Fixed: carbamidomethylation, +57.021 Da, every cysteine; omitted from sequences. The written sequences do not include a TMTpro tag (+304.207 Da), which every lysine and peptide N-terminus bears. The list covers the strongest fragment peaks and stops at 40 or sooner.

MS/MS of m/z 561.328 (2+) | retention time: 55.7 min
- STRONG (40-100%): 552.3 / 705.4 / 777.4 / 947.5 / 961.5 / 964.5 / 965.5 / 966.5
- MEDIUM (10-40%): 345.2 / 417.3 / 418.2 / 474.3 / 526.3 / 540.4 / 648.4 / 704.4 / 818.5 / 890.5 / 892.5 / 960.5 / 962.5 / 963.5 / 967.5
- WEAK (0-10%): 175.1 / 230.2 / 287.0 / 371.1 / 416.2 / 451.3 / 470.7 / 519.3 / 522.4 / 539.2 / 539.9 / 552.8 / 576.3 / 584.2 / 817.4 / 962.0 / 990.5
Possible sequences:
- TLEEIGR (confidence 70%)
- LSAEIER (confidence 5%)
- LTEEIGR (confidence 5%)
- TEIEIGR (confidence 5%)
Assignments for the first candidate: b6+ = 947.5; precursor-H2O++ = 552.3; b4+ = 777.4; y3+ = 345.2; y4+ = 474.3; b3+ = 648.4; b5+ = 890.5; y1+ = 175.1; b2+ = 519.3

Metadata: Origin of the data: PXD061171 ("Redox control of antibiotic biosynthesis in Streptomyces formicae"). organism=Streptomyces formicae. Sample conditions: material: whole-cell biomass; medium: SFM agar; time: 5 days growth. Protein digestion was performed with trypsin. Instrument = Orbitrap Eclipse; fragmentation = CID. Expect fragment mass errors of up to 0.5 m/z.